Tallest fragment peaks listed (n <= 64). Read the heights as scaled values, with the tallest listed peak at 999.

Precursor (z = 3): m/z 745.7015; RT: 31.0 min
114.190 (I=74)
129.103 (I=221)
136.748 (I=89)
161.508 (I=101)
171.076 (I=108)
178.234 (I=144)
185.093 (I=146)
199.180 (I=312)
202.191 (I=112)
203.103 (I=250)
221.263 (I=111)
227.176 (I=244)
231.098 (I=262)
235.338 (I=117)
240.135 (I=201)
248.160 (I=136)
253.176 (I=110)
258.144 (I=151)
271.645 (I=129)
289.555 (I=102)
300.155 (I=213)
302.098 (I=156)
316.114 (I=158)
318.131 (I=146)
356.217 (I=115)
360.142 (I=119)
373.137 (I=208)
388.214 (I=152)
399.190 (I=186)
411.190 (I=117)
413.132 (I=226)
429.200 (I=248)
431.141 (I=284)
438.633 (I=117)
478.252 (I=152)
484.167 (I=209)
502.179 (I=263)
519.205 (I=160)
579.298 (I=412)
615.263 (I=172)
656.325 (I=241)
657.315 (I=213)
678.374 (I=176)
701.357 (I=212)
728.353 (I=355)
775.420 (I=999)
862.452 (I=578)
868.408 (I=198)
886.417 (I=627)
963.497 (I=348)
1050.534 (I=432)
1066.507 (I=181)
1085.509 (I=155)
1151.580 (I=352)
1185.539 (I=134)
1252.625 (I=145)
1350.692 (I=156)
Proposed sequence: TEEKPATEPTTSTSPVTTETK
Estimated confidence: firm, 99%
Mods: none
Intensity explained: 56%
Cleavages seen: 13 of 20
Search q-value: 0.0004
Precursor neutral mass: 2234.083 Da
Peak annotations: 248.160: y2, 478.252: y4, 579.298: y5, 775.420: y7, 388.214: y7^2, 862.452: y8, 963.497: y9, 1050.534: y10, 1151.580: y11, 1252.625: y12, 231.098: b2, 360.142: b3, 656.325: b6, 886.417: b8, 129.103: y1-H2O, 868.408: b8-H2O, 1066.507: b10-H2O, 203.103: a2, 185.093: int. SP, 240.135: int. EK-H2O, 258.144: int. EK, 300.155: int. PTT, 399.190: int. PATE, 429.200: int. TEPT

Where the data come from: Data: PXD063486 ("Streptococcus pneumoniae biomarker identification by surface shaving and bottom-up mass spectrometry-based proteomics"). Sample organism: Streptococcus pneumoniae. Sample conditions: strain: CCUG 17113; material: intact cells (surface-shaved peptides); medium: Columbia agar with 5% horse blood; time: 18 h (stationary phase); extract: trypsin surface shaving; method: Orbitrap Fusion Lumos, DDA. The peptides result from digestion with trypsin.